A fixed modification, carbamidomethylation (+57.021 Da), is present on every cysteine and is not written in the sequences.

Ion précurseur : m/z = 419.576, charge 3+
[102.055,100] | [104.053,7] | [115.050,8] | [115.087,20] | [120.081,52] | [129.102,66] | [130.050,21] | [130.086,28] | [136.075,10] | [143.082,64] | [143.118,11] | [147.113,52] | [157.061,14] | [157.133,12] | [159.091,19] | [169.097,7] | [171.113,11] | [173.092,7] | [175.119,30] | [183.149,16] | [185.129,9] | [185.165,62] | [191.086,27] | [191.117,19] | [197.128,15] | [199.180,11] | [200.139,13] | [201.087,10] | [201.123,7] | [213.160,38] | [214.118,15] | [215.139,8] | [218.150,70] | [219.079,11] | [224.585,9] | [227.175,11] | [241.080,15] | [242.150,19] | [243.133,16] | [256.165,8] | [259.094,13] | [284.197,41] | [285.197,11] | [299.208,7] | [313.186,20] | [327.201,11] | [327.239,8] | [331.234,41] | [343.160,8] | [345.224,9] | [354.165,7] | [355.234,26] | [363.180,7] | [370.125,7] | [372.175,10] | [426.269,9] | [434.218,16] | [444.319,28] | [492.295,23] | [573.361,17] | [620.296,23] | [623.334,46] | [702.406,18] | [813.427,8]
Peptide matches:
* IVAAAEEELLAK (99%)
Matched intensity: 52%
Bonds covered: 10 of 11
Order taken from the database: I1-V2
What each peak is:
- Imm-E, 102.055
- y1-H2O, 129.102
- y1-NH3, 130.086
- y1, 147.113
- a2, 185.165
- y2-H2O, 200.139
- y2-NH3, 201.123
- b2, 213.160
- internal-AAA, 214.118
- y2, 218.150
- internal-VAA, 242.150
- b3, 284.197
- internal-VAAA, 313.186
- a4, 327.239
- y3, 331.234
- internal-AAAE, 343.160
- internal-EEL-H2O, 354.165
- b4, 355.234
- internal-EEL, 372.175
- b5, 426.269
- y4, 444.319
- y5, 573.361
- y6, 702.406

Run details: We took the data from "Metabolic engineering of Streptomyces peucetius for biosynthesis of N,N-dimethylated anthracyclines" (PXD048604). The analysed material came from Streptomyces peucetius subsp. caesius. Proteins were proteolysed with trypsin. Acquisition: HCD on Q Exactive HF.